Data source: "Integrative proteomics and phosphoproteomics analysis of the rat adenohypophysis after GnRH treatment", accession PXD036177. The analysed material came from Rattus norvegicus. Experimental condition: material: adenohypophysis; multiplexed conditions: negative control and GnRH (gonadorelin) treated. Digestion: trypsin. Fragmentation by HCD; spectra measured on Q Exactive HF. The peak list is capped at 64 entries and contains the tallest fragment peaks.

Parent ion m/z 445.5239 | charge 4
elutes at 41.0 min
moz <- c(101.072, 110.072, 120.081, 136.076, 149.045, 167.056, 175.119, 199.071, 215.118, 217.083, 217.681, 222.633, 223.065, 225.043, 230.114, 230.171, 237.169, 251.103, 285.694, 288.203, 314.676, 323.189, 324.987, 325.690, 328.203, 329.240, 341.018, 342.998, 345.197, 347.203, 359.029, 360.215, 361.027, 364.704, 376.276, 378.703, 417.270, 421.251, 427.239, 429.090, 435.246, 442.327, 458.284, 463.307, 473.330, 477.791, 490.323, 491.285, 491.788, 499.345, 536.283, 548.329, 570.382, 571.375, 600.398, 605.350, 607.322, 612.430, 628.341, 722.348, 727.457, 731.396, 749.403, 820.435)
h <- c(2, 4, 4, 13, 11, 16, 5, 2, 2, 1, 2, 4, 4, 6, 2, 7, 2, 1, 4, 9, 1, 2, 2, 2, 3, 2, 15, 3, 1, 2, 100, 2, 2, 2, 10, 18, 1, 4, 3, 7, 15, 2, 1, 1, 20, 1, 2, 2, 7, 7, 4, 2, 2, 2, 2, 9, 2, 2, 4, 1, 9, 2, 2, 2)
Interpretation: [TMT6plex]-NFHQLLLNPPK[TMT6plex]
Reliability: 0.99
Close rivals: none close
Modified residues: a TMT 6/10/11-plex tag on the N-terminus and a TMT 6/10/11-plex tag on K11
Elemental formula: C78[13C]8H137N19[15N]2O19
Monoisotopic mass: 1778.0609 Da
Intensity explained: 29%
Bond coverage: 9 of 10
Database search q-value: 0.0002
Protein: Protein phosphatase 6, regulatory subunit 2 (Ppp6r2, A0A0G2JV49)
Residues: 314-324
Species: Rattus norvegicus
Measured neutral mass: 1778.066 Da
Residues the ladder does not order: N1-F2
Fragment matches: 376.276 -> y1, 473.330 -> y2, 237.169 -> y2^2, 570.382 -> y3, 285.694 -> y3^2, 491.285 -> b2, 628.341 -> b3, 314.676 -> b3^2, 378.703 -> b4^2, 435.246 -> b5^2, 491.788 -> b6^2, 548.329 -> b7^2, 605.350 -> b8^2, 101.072 -> Q immonium, 110.072 -> H immonium, 120.081 -> F immonium, 230.171 -> whole tag
Probable second peptide in the scan: [TMT6plex]-VLGIDYPATR (3+), giving 175.119 -> y1, 347.203 -> y3, 442.327 -> b2, 499.345 -> b3, 607.322 -> y5, 612.430 -> b4, 722.348 -> y6, 727.457 -> b5